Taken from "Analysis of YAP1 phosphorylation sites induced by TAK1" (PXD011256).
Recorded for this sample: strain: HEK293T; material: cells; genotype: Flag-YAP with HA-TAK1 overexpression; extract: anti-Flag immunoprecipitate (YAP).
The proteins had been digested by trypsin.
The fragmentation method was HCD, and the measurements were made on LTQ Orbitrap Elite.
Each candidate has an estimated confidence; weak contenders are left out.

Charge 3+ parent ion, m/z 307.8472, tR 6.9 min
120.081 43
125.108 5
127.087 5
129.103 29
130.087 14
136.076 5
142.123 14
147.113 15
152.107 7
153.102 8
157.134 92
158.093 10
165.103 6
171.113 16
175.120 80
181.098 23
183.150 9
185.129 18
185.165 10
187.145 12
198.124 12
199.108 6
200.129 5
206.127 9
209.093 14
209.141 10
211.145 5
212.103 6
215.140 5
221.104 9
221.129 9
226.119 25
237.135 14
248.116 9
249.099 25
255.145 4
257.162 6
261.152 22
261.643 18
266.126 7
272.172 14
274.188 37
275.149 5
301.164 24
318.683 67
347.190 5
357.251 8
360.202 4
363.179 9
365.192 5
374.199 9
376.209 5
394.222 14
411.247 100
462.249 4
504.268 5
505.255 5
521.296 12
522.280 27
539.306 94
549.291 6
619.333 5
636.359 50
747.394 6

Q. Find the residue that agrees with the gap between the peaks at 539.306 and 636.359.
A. The spacing comes out at 97.053. That corresponds to proline (P), residue mass 97.053.

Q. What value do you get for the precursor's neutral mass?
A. 920.520 Da. Working: subtract the proton mass 1.00728 from the m/z, then multiply by 3.

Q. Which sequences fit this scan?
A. ALTPQHVR [99%]

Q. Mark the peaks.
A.
ion	m/z
y3	411.247
y4	539.306
a2	157.134
y1	175.120
y5++	318.683
y5	636.359
y2	274.188
y4-NH3	522.280
int. PQ	226.119
int. TP-H2O	181.098
y4-NH3++	261.643
b2	185.129
int. TP-CO	171.113
int. HV	237.135
y3-NH3	394.222
int. PQ-CO	198.124
int. LT-CO	187.145
y4-H2O	521.296
int. HV-CO	209.141
y1-NH3	158.093
int. PQH	363.179
y3++	206.127
int. QH	266.126
y2-NH3	257.162
int. TP	199.108
int. QHV	365.192
y5-NH3	619.333
int. LT	215.140
int. PQHV	462.249
y6-H2O++	360.202

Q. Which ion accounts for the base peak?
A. It is y3 at m/z 411.247: the last 3 residues (HVR), charge 1+.

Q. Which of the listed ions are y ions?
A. y1, y2, y3, y4 and y5.